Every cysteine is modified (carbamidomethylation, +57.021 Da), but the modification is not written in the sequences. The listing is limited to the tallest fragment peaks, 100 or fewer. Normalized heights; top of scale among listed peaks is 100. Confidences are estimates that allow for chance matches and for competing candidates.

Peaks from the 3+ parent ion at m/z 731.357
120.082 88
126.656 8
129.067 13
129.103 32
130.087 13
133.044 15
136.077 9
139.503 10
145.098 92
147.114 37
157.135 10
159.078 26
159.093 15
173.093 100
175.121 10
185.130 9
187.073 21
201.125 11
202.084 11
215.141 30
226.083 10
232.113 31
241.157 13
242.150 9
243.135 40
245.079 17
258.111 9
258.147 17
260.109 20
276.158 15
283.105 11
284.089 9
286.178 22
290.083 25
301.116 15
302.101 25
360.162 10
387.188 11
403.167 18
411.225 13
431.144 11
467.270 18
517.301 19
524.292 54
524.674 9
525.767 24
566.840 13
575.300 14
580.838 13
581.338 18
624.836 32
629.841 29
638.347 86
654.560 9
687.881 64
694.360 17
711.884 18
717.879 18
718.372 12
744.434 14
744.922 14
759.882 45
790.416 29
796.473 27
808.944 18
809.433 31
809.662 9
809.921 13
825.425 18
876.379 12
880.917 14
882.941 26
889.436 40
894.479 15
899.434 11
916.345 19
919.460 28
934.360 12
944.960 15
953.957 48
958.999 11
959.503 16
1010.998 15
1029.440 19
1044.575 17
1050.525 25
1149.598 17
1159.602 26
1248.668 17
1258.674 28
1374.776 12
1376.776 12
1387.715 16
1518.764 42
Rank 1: TALECVMEVDEERIQLEK
Confidence: 0.99
Other candidates: none in contention
Modifications: only the fixed ones
Chemical formula: C91H154N24O34S2
Calculated monoisotopic mass: 2191.0501 Da
Backbone bonds with an ion: 11 of 17
Organism: Trichoplusia ni
Order not fixed by the main ion series: T1-A2, C5-V6, E11-I14, Q15-L16
Annotation:
147.114 → y1
276.158 → y2
517.301 → y4
1044.575 → y8
1159.602 → y9
1258.674 → y10
629.841 → y10++
1387.715 → y11
694.360 → y11++
1518.764 → y12
759.882 → y12++
889.436 → y14++
953.957 → y15++
173.093 → b2
286.178 → b3
129.103 → y1-H2O
130.087 → y1-NH3
258.147 → y2-H2O
880.917 → y14-NH3++
145.098 → a2
360.162 → int(VME)
403.167 → int(LEC)
133.044 → Imm-C(cam)

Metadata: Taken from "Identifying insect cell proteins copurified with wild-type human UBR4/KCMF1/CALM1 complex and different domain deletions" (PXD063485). organism=Trichoplusia ni. Sample conditions: strain: High Five cells; material: purified recombinant human UBR4/KCMF1/CALM1 complex with copurified insect proteins; extract: HisTrap affinity and size-exclusion purification. The enzyme used for digestion was trypsin. The fragmentation method was HCD, and the measurements were made on Orbitrap Exploris 480.